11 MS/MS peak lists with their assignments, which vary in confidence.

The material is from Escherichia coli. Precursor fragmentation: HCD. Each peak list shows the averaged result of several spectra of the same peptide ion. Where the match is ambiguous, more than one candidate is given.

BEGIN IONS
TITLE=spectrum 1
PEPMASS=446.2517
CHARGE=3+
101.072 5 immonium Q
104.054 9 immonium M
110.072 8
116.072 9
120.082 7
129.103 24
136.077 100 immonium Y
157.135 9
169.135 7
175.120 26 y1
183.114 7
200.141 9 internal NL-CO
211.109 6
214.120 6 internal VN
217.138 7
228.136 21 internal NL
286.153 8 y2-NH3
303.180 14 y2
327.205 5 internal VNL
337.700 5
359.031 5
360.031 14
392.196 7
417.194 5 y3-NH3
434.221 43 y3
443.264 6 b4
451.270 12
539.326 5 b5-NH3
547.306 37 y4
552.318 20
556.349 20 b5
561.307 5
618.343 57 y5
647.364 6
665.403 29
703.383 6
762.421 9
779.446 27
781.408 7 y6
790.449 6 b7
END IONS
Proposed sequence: TKVNLYALMQR (99%)

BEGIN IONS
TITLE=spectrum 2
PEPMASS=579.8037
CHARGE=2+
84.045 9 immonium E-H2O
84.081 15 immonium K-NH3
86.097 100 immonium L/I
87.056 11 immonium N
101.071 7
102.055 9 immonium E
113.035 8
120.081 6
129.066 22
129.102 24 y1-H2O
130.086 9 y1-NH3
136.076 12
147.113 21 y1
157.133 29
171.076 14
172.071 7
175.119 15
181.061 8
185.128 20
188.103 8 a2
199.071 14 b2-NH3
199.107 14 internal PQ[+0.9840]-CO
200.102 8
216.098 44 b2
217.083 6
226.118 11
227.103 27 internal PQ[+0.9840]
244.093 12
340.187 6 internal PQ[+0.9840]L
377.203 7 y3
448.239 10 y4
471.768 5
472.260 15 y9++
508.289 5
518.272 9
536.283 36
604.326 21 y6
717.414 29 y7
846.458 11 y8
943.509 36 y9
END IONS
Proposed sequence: TNPQ[+0.9840]LGVATEK (90%) or TN[+0.9840]PQLGVATEK (10%)
The site of the modification is ambiguous.

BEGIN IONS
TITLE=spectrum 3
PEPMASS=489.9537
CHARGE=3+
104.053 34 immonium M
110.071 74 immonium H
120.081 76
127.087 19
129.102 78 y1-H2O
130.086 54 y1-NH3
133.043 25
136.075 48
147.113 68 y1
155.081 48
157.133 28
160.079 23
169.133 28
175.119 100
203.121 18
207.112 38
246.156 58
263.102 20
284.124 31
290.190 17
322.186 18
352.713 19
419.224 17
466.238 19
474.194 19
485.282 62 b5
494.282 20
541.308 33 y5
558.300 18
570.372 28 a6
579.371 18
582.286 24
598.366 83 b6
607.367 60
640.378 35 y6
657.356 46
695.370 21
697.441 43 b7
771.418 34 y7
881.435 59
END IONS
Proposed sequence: TRGVAIVMVGHVTK (90%)

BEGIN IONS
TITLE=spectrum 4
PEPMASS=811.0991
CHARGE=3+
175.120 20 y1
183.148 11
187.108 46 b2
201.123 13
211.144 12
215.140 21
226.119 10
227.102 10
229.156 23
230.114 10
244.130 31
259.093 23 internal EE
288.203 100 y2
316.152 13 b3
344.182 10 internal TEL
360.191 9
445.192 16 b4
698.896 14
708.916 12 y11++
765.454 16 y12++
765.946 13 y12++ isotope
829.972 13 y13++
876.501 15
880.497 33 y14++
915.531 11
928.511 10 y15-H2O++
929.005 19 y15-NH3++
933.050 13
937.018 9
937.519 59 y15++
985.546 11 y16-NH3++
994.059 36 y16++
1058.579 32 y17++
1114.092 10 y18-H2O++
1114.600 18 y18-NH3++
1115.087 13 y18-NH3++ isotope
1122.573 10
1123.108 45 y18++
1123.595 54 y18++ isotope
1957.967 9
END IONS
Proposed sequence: SVEELNTELLNLLREQFN[+0.9840]LR (90%) or SVEELNTELLN[+0.9840]LLREQFNLR (10%)
The site of the modification is ambiguous.

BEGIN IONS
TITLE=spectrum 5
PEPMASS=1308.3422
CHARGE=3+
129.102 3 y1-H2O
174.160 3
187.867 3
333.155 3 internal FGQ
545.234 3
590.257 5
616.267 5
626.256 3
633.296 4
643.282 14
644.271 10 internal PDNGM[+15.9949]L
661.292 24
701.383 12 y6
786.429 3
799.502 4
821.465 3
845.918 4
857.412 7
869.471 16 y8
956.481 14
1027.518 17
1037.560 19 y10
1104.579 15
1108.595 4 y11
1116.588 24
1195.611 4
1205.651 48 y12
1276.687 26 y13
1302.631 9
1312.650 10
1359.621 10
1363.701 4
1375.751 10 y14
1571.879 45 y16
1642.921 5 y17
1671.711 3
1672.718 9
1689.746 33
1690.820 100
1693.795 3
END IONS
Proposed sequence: TRPDNGM[+15.9949]LSLGVSYRFGQGEVAPVVAPAPAPAPEVQTK (60%)

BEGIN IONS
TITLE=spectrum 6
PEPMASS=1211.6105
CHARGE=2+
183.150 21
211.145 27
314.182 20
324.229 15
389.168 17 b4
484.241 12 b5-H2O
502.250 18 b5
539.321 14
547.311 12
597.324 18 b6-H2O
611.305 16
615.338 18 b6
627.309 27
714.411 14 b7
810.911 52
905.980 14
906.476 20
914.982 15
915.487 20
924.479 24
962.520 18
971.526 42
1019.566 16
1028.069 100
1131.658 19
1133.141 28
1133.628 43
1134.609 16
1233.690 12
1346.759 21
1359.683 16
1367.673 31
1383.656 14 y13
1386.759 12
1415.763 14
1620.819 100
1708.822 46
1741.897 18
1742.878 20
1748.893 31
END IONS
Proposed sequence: SSVDILVPDLPESVADATVATWH (90%)

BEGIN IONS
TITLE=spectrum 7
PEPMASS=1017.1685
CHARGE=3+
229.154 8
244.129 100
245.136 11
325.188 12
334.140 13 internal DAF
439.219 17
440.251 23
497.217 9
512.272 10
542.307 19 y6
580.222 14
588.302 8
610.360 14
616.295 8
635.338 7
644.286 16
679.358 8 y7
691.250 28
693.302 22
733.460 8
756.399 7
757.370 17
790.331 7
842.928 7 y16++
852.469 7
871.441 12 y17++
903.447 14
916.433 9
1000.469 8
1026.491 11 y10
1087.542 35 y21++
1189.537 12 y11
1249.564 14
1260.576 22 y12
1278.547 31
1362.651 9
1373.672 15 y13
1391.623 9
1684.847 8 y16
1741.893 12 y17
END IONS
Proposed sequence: TPFEC[+57.0215]LKDAFVGPTLIAYSMEHPGAAAR (90%)

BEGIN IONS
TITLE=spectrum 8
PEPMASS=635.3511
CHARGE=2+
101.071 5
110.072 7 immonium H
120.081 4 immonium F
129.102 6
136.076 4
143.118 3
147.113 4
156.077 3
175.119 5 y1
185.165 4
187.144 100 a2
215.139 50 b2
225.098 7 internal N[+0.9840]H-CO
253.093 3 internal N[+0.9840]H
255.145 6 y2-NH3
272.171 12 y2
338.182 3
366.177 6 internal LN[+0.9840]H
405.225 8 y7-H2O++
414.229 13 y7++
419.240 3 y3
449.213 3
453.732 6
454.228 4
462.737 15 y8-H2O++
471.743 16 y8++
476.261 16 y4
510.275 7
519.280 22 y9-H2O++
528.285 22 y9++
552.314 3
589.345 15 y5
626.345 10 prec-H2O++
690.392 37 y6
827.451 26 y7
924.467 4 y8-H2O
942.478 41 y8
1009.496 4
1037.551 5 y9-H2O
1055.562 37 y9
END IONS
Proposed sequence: TILN[+0.9840]HTLGFPR (99%)

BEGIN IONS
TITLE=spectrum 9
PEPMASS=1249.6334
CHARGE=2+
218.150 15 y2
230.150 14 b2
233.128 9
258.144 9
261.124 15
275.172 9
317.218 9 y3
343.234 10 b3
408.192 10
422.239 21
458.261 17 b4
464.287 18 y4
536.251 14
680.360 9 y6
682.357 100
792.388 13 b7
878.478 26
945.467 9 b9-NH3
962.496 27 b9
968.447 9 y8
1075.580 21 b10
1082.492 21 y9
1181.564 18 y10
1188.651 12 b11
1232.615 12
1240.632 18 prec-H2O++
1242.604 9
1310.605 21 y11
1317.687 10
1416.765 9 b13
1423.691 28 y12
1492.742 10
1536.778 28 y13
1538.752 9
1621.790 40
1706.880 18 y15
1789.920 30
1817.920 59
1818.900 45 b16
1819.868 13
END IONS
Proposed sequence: TKIDGNYGIILEVNC[+57.0215]QTDFVAK (99%)

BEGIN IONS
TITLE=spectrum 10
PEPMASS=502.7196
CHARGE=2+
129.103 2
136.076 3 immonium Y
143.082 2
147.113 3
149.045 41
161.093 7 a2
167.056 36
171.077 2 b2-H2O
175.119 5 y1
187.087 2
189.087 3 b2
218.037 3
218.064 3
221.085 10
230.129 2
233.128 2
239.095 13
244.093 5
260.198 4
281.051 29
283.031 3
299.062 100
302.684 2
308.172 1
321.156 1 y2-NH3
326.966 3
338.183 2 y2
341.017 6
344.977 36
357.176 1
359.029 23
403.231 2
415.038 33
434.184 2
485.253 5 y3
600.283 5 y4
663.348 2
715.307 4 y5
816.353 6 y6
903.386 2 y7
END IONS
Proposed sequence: TSTDDFYR (90%)

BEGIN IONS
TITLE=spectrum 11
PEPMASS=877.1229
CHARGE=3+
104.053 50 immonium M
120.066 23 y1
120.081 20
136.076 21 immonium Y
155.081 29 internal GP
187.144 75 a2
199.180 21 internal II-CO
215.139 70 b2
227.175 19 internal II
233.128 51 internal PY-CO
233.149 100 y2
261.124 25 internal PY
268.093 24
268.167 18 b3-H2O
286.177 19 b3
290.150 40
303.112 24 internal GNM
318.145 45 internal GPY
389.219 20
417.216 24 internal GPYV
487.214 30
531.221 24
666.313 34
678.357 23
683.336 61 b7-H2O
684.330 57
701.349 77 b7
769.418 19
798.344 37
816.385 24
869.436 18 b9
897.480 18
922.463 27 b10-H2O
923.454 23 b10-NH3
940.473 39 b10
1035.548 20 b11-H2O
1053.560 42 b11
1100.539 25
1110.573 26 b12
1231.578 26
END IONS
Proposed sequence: TIATENAPAAIGPYVQGVDLGNMIIT (90%)